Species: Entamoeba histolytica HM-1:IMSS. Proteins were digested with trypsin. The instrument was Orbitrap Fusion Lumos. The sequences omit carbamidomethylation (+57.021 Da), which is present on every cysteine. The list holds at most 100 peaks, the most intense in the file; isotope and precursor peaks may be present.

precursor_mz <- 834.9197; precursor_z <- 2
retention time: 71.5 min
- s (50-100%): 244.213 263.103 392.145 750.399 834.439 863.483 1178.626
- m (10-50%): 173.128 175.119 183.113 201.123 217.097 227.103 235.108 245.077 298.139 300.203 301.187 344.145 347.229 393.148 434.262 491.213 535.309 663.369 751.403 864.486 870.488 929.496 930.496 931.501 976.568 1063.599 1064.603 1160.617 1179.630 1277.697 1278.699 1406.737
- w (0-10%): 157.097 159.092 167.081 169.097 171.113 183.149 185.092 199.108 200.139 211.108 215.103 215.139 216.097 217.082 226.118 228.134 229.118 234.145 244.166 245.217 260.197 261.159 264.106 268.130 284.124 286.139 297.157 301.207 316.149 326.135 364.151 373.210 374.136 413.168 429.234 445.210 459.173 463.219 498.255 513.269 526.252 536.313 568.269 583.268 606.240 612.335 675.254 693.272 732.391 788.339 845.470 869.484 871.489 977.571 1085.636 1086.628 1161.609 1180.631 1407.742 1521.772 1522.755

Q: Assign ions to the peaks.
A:
y2 +LK: 260.197
y3 +S: 347.229
y4 +S: 434.262
y5 +T: 535.309
y6 +Q: 663.369
y7 +S: 750.399
y8 +I: 863.483
y9 +I: 976.568
y10 +S: 1063.599
y11 +D: 1178.626
y12 +V: 1277.697
y13 +E: 1406.737
y14 +D: 1521.772
b2 +FD: 263.103
b3 +E: 392.145
b4 +V: 491.213
b5 +D: 606.240
b6 +S: 693.272
y7-H2O: 732.391
y8-H2O: 845.470
y11-H2O: 1160.617
b3-H2O: 374.136
b7-H2O: 788.339
a2: 235.108
a3: 364.151
a4: 463.219
internal-SI-CO: 173.128
internal-SI-H2O: 183.113
internal-SI: 201.123
internal-EV-H2O: 211.108
internal-VD: 215.103
internal-SQ: 216.097
internal-DE-CO: 217.082
internal-EV: 229.118
internal-DE: 245.077
internal-DSI-H2O: 298.139
internal-DSI: 316.149
internal-DEV-H2O: 326.135
internal-DEV: 344.145
internal-DSII: 429.234
internal-DEVD: 459.173
b2 M+1: 264.106
b3 M+1: 393.148
y5 M+1: 536.313
y7 M+1: 751.403
y8 M+1: 864.486
y9 M+1: 977.571
y10 M+1: 1064.603
y11 M+1: 1179.630
y11 M+2: 1180.631
y12 M+1: 1278.699
y13 M+1: 1407.742

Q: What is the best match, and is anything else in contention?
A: FDEVDSIISQTSSLK (confidence 0.99)

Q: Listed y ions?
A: y2, y3, y4, y5, y6, y7, y8, y9, y10, y11, y12, y13 and y14.

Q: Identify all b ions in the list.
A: b2, b3, b4, b5 and b6.

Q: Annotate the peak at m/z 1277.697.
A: The ion observed at m/z 1277.697 is y12. It represents the last 12 residues (VDSIISQTSSLK), charge 1+.